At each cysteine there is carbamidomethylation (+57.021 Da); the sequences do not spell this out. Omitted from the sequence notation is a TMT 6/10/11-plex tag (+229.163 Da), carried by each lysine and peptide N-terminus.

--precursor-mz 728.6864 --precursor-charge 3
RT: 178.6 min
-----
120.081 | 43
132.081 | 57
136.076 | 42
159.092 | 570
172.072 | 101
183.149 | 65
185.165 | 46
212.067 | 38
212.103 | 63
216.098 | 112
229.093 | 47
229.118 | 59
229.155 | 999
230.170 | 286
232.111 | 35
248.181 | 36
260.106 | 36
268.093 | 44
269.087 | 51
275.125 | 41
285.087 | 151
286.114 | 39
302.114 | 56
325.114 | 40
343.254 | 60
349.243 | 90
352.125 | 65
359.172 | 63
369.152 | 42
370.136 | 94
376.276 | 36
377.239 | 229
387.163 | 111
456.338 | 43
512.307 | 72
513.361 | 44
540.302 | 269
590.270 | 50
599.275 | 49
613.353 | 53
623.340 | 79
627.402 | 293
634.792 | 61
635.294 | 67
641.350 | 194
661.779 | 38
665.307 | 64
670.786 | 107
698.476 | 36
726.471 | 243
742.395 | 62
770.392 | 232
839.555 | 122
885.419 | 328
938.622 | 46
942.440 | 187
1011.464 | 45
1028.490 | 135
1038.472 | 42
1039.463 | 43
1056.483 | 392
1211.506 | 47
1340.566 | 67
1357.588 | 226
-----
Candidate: FYTEDGNWDLVGNNTPI (prob. 99%)
Elemental formula: C96[13C]4H143N22[15N]O32 | Calculated monoisotopic mass: 2183.0374 Da | Backbone bonds with an ion: 9 of 16 | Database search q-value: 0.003 | Observed mass: 2183.037 Da | Peptide ends: one end was not made by the enzyme
Ions assigned: Imm-F (120.081), Imm-Y (136.076), Imm-W (159.092), int GN (172.072), int NT (216.098), int NN (229.093), int DL (229.118), y2 (229.155), tag ion (230.170), int GNN (286.114), int WD (302.114), a1 (349.243), b1 (377.239), int GNNT (387.163), a2 (512.307), b2 (540.302), a3 (613.353), b3-H2O (623.340), b3 (641.350), a4 (742.395), b4 (770.392), b5 (885.419), b6 (942.440), a7 (1028.490), b7-H2O (1038.472), b7-NH3 (1039.463), b7 (1056.483), b9-NH3 (1340.566), b9 (1357.588)

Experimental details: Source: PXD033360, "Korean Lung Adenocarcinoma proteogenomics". Origin (species): Homo sapiens. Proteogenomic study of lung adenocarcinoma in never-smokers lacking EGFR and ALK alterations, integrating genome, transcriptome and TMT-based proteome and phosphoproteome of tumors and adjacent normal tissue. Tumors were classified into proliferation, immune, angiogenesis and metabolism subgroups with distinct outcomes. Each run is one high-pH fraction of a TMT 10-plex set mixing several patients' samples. Conditions of this sample: material: lung tissue; clinical group: never-smoker lung adenocarcinoma without EGFR or ALK alteration; extract: tryptic peptides, high-pH reversed-phase fraction, global proteome; fraction: 11. Digestion was done with trypsin. Tandem mass spectra were obtained on Q Exactive by means of HCD fragmentation.